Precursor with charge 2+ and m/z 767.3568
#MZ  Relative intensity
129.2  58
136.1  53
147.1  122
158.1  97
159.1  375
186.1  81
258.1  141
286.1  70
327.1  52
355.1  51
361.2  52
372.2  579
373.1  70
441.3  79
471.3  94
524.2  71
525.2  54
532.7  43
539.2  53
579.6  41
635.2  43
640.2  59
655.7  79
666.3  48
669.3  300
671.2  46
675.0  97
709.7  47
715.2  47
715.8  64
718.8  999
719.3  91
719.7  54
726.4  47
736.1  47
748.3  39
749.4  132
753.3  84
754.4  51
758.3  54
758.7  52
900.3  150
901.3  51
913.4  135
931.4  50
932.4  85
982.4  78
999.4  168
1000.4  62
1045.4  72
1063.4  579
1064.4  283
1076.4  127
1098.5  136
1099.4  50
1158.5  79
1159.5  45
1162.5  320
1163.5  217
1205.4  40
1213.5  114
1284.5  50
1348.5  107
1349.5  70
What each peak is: 147.1 is y1 +K, 640.2 is y5, 753.3 is y6 +L, 900.3 is y7 +M(ox), 1063.4 is y8 +Y, 1162.5 is y9 +V, 1348.5 is y10 +W, 675.0 is y10++, 186.1 is b2 +NA, 372.2 is b3 +W, 471.3 is b4 +V, 129.2 is y1-H2O, 1045.4 is y8-H2O, 355.1 is b3-NH3, 158.1 is a2, 758.3 is precursor-H2O++, 136.1 is Imm-Y, 159.1 is Imm-W, 373.1 is b3 M+1, 754.4 is y6 M+1, 901.3 is y7 M+1, 1064.4 is y8 M+1, 1163.5 is y9 M+1, 1349.5 is y10 M+1
Interpretation: NAWVYM(ox)LDNYTK, probability 0.99
Modified residues: oxidation on M6
Chemical formula: C70H100N16O21S
Calculated monoisotopic mass: 1532.6970 Da
Error: +1.4 ppm
Explained intensity: 48%
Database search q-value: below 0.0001
From protein: Methylsterol monooxygenase 1 (Msmo1, Q9CRA4)
Position in protein: 35-46
Precursor neutral mass: 1532.699 Da
Residues the ladder does not order: N1-A2, D8-T11

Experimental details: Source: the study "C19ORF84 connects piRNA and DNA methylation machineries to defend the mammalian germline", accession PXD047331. Organism: Mus musculus. Cleaved with trypsin. Recorded with HCD fragmentation (instrument: Orbitrap Fusion Lumos). MS2 resolution: low (0.5 m/z tolerance).